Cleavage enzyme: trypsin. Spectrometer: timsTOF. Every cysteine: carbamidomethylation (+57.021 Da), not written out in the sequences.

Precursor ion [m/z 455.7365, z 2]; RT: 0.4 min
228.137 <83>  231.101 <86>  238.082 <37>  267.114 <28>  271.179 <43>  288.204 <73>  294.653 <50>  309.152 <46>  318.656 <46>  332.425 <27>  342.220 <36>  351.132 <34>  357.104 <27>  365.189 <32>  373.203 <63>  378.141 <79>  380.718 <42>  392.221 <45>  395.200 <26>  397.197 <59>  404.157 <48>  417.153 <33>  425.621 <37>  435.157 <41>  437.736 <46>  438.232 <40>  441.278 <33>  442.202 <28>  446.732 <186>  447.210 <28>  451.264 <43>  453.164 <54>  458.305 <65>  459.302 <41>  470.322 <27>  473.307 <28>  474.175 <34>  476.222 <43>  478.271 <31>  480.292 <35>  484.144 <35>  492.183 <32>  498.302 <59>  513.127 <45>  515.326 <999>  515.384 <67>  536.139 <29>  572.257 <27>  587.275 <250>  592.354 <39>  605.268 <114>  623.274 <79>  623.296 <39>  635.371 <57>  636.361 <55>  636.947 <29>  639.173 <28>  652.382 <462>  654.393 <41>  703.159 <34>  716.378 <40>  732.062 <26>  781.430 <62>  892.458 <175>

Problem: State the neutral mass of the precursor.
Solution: 909.458 Da, the result of (m/z minus 1.00728) times 2.

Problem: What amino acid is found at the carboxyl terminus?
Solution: That is arginine (R).

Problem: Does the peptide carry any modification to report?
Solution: Modifications to report: none.

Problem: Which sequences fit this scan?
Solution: EEHGGLIR
Estimated confidence: very strong

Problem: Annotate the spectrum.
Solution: y2-NH3 = 271.179, y2 = 288.204, internal-HGGL = 365.189, b3-H2O = 378.141, b4-H2O = 435.157, y4-NH3 = 441.278, parent-H2O 2+ = 446.732, b4 = 453.164, y4 = 458.305, b5-H2O = 492.183, y5-NH3 = 498.302, y5 = 515.326, b6-H2O = 605.268, b6 = 623.274, y6 = 652.382, y7 = 781.430

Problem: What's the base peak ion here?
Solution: mz=515.326; ion=y5; description=the last 5 residues (GGLIR), charge 1+